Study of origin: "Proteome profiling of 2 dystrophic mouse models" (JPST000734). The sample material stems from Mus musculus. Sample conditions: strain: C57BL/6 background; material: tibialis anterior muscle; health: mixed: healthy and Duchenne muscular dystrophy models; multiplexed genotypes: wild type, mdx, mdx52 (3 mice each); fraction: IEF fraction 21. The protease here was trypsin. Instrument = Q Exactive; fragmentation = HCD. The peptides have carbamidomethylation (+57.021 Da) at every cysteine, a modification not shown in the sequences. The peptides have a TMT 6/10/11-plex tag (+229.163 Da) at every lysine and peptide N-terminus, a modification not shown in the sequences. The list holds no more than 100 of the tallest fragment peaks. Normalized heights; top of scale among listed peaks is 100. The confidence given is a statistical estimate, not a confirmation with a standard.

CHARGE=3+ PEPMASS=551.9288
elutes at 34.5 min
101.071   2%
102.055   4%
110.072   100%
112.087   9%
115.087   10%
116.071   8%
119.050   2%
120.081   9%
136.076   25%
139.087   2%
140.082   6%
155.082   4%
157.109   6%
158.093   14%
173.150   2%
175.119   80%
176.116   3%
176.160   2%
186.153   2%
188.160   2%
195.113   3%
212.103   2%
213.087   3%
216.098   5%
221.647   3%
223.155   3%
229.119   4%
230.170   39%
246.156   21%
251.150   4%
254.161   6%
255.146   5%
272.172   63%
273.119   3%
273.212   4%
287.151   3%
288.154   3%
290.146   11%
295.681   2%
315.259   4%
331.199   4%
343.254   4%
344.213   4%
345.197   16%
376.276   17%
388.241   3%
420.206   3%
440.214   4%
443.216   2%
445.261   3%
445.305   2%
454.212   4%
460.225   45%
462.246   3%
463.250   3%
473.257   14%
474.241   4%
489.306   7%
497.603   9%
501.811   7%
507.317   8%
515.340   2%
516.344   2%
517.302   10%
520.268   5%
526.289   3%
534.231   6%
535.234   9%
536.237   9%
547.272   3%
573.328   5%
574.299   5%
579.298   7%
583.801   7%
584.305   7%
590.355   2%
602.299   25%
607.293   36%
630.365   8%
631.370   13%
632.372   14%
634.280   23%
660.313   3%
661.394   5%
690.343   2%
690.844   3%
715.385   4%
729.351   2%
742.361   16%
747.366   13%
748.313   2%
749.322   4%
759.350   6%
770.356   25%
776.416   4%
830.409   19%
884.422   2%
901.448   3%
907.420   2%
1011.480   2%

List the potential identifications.
DDFYHLSQEDR
Probability: 99%

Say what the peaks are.
175.12 is y1; 290.15 is y2; 634.28 is y5; 747.37 is y6; 884.42 is y7; 345.20 is b1; 460.23 is b2; 607.29 is b3; 770.36 is b4; 907.42 is b5; 454.21 is b5++; 157.11 is y1-H2O; 158.09 is y1-NH3; 273.12 is y2-NH3; 729.35 is y6-H2O; 579.30 is a3; 742.36 is a4; 216.10 is int(SQ); 223.16 is int(HL-CO); 251.15 is int(HL); 101.07 is immonium Q; 102.06 is immonium E; 110.07 is immonium H; 112.09 is immonium R-NH3; 120.08 is immonium F; 136.08 is immonium Y; 230.17 is intact tag